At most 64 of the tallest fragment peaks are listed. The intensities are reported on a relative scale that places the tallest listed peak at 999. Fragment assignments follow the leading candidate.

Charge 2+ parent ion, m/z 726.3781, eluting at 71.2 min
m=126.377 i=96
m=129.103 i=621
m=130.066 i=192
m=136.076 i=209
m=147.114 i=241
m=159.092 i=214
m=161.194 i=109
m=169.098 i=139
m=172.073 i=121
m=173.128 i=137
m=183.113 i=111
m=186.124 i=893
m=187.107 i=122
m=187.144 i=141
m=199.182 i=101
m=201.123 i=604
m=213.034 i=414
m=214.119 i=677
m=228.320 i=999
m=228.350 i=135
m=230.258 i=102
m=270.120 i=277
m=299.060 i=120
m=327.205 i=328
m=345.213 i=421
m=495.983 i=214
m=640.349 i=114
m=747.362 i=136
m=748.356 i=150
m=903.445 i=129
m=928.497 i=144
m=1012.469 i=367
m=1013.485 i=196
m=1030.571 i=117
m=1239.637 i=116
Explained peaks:
270.120 y2
640.349 y6
1012.469 y10
214.119 b2
327.205 b3
186.124 a2
Peptide call: NVILGADEGTLVHN
Confidence in the match: 90%
Alternative assignments: nothing close
PTMs: none
Calculated mass: 1450.7416 Da
From protein: Uridylate kinase (pyrH, A0AAX2J288)
Position in protein: 225-238
Organism: Kingella kingae
Neutral mass: 1450.742 Da

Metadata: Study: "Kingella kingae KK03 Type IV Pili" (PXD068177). Taxonomy: Kingella kingae PYKK081. The sample: strain: KK03; genotype: wild type; material: purified type IV pili; medium: chocolate agar. Protein cleavage by trypsin. The instrument in this experiment was Orbitrap Exploris 480.